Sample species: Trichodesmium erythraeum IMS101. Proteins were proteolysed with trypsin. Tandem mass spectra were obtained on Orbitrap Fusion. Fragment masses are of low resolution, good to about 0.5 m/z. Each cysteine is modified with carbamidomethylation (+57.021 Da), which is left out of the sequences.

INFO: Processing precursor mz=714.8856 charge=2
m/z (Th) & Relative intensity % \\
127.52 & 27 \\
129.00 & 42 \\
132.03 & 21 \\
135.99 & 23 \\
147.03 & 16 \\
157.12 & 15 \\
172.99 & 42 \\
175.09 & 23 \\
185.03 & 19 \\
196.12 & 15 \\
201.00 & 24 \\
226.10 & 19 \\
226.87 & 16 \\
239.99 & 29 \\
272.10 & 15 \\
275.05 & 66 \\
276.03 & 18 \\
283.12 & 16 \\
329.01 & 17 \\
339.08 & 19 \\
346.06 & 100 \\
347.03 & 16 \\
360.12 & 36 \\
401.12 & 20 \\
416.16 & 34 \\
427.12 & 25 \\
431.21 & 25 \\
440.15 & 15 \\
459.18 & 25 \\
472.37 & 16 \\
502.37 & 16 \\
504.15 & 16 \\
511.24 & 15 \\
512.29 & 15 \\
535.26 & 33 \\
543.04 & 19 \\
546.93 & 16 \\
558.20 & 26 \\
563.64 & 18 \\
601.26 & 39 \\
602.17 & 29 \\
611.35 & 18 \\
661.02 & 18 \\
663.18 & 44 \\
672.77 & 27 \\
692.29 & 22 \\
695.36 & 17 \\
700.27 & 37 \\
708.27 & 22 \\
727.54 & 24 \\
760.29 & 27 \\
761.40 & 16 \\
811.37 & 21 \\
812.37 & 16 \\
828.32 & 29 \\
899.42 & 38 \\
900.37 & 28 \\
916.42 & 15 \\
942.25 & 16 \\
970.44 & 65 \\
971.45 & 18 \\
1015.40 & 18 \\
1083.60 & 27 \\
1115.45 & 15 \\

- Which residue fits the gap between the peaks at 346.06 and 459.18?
  Gap 113.12: leucine or isoleucine (L/I), residue mass 113.08.

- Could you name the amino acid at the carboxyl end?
  K (lysine).

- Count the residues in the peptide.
  The peptide is 15 residues long.

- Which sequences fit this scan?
  NCALAAQVGLAGGVK - confident

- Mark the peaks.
  147.03 y1 | 360.12 y4 | 431.21 y5 | 601.26 y7 | 700.27 y8 | 899.42 y10 | 970.44 y11 | 1083.60 y12 | 275.05 b2 | 346.06 b3 | 459.18 b4 | 129.00 y1-H2O | 329.01 b3-NH3 | 811.37 y9-NH3 or b8-NH3 | 828.32 b8 or y9 | 971.45 y11 isotope